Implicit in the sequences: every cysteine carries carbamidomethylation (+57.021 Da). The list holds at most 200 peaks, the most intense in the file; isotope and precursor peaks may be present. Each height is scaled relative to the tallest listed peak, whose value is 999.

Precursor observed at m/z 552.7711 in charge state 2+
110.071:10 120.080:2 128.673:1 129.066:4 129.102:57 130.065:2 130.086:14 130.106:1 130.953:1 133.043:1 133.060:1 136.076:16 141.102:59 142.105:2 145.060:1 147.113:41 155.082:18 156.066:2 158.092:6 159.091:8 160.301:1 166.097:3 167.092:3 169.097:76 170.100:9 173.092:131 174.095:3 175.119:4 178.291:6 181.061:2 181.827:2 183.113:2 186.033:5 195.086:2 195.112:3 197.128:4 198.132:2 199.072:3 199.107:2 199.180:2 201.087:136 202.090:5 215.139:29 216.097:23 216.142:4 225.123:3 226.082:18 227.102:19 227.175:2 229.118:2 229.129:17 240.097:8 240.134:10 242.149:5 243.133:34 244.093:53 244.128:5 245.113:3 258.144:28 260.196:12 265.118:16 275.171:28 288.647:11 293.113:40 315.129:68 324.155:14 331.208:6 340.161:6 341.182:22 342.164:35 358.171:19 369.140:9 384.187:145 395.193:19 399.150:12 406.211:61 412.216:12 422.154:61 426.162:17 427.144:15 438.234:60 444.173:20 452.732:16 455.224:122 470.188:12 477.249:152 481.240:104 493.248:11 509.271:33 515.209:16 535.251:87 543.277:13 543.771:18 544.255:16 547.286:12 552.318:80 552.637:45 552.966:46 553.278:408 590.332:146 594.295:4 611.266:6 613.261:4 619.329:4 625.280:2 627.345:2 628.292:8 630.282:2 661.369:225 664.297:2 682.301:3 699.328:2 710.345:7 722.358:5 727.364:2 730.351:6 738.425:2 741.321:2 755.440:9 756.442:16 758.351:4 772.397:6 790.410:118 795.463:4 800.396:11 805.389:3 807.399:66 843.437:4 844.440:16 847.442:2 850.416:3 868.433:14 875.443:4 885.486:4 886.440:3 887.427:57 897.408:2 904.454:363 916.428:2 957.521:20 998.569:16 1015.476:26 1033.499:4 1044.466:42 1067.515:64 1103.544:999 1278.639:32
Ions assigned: 147.113 y(1), 275.171 y(2), 406.211 y(3), 477.249 y(4), 590.332 y(5), 661.369 y(6), 790.410 y(7), 904.454 y(8), 452.732 y(8)++, 1033.499 y(9), 201.087 b(2), 315.129 b(3), 444.173 b(4), 515.209 b(5), 628.292 b(6), 699.328 b(7), 129.102 y(1)-H2O, 130.086 y(1)-NH3, 258.144 y(2)-NH3, 772.397 y(7)-H2O, 886.440 y(8)-H2O, 887.427 y(8)-NH3, 426.162 b(4)-H2O, 427.144 b(4)-NH3, 611.266 b(6)-NH3, 682.301 b(7)-NH3, 173.092 a(2), 544.255 prec-NH3++, 130.106 y(1)-H2O isotope, 174.095 a(2) isotope, 202.090 b(2) isotope
Assignment: AENEALAMQK (confidence 0.99)
Mods: none
Chemical formula: C45H77N13O17S
Calculated mass: 1103.5281 Da
Precursor error: -0.4 ppm
Matched intensity: 34%
Bond coverage: 9 of 9
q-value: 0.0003
Protein match: B-cell receptor-associated protein 31 (Bcap31, Q61335)
Position in protein: 204-213
Taxon: Mus musculus
Order not shown by the fragments: none

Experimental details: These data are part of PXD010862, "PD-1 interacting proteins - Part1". The sample originates from Mus musculus. Recorded for this sample: material: CD4+ effector T cells; extract: Strep-Tactin affinity purification of PD-1 complexes. Protease for the digest: trypsin. Data acquired on Orbitrap Fusion Lumos. Multiply charged fragments may be listed at their singly charged m/z, since the data were charge-deconvoluted.